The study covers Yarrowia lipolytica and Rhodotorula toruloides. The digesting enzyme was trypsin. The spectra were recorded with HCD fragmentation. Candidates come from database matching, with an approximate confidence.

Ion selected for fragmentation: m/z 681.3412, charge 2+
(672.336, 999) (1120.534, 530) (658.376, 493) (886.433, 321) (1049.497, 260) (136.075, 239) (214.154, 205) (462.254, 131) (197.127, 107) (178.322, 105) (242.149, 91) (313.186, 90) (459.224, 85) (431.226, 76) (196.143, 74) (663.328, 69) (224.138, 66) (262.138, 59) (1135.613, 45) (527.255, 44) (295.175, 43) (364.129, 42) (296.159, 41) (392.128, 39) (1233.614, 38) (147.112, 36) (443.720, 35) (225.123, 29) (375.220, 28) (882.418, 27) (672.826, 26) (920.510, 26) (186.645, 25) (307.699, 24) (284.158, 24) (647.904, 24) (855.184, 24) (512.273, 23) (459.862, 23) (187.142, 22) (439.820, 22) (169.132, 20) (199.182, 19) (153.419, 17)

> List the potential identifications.
QLAYC(nem)PVSLDK, 99%

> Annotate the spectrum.
  147.112 y1 +K
  262.138 y2 +D
  375.220 y3 +L
  462.254 y4 +S
  658.376 y6 +PV
  886.433 y7 +C(nem)
  443.720 y7++
  1049.497 y8 +Y
  1120.534 y9 +A
  1233.614 y10 +L
  242.149 b2 +QL
  313.186 b3 +A
  224.138 b2-H2O
  225.123 b2-NH3
  295.175 b3-H2O
  296.159 b3-NH3
  459.224 b4-NH3
  882.418 b7-H2O
  214.154 a2
  672.336 prec-H2O++
  672.826 prec-NH3++
  169.132 int PV-CO
  197.127 int PV
  284.158 int PVS
  364.129 int YC(nem)-CO
  392.128 int YC(nem)
  512.273 int PVSLD
  136.075 immonium Y